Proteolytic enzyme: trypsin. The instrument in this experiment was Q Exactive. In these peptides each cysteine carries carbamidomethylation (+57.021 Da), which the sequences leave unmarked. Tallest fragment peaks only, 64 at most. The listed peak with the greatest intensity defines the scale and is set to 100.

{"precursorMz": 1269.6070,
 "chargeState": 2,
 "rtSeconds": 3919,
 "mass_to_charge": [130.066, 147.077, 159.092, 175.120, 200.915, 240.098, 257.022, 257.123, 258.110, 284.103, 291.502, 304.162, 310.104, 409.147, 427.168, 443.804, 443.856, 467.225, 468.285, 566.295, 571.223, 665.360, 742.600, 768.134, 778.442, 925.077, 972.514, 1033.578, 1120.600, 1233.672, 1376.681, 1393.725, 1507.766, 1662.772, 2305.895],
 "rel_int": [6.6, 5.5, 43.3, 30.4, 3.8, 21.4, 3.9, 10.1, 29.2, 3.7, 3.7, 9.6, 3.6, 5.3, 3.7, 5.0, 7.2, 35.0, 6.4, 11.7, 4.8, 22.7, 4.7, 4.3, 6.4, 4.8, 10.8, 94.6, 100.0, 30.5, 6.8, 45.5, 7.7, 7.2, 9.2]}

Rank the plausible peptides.
EQWNDGSNTLCISPGTIVVYER (0.99)

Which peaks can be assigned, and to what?
175.120 [y1 +R], 304.162 [y2 +E], 467.225 [y3 +Y], 566.295 [y4 +V], 665.360 [y5 +V], 778.442 [y6 +I], 1033.578 [y9 +PGT], 1120.600 [y10 +S], 1233.672 [y11 +I], 1393.725 [y12 +C], 258.110 [b2 +EQ], 1376.681 [y12-NH3], 240.098 [b2-H2O], 427.168 [b3-NH3], 468.285 [internal PGTIV], 159.092 [imm W]